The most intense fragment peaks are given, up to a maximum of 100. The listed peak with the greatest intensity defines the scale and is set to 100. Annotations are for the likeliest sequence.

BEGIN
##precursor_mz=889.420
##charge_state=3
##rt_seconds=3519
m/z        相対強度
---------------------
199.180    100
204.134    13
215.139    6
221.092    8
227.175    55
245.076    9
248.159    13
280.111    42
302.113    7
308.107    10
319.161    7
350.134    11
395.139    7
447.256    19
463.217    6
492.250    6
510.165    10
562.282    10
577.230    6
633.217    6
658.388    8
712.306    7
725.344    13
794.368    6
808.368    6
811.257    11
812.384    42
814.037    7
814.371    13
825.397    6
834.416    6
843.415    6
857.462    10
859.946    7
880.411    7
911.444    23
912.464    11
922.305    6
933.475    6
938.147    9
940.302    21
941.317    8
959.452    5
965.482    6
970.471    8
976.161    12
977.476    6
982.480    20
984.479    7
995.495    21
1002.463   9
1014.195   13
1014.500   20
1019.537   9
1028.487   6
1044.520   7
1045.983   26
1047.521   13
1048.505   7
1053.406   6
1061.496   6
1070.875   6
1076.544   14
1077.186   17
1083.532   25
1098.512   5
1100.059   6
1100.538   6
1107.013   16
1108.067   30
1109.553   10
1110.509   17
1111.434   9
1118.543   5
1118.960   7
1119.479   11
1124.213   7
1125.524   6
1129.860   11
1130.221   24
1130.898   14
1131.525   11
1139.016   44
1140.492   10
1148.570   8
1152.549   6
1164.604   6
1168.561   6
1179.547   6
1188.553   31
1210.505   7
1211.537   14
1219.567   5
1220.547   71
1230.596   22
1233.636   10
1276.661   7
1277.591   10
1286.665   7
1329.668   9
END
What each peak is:
199.18	a2
1220.55	y22++
227.18	b2
1139.02	y21++
812.38	y7
1045.98	y19++
1083.53	y10
911.44	y8
1230.60	y11
982.48	y9
447.26	b4
1110.51	b20++
1107.01	y21-CH4SO++
1211.54	y22-H2O++
725.34	y6
204.13	y2
350.13	internal YGE
562.28	y5
1002.46	y18++
1329.67	y12
221.09	internal YG
970.47	y18-CH4SO++
319.16	y3
794.37	y7-H2O
463.22	internal LYGE
Best match: LLYGESSMTHAM(+15.99)VFTAVSYDKDGK (low); or LLYGESSM(+15.99)THAMVFTAVSYDKDGK (low)
Protein match: Bleomycin hydrolase (100117484, A0A7M7H9Q7)
Position in protein: 367-390

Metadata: The material is from Nasonia vitripennis. The proteins were cleaved with trypsin. The instrument in this experiment was Q Exactive HF.